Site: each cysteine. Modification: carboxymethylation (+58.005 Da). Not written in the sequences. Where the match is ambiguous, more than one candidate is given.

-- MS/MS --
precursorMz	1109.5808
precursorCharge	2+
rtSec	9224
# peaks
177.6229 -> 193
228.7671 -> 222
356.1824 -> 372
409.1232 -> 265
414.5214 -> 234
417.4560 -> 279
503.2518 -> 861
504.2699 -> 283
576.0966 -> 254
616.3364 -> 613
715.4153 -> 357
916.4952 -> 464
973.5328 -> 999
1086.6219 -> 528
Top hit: [Formyl]-DIVFLVDGSSALGPANFQAIR
Match probability: 40%
Neutral mass: 2217.147 Da
Peaks accounted for: 973.53 y9 | 503.25 b4 | 616.34 b5 | 1086.62 y10 | 916.50 y8 | 356.18 b3 | 715.42 b6

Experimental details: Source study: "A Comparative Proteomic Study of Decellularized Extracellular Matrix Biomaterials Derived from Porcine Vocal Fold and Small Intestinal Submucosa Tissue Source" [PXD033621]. Sample from Sus scrofa. Experimental condition: material: vocal fold; treatment: decellularized. The proteins were cleaved with trypsin. The instrument was Orbitrap Fusion.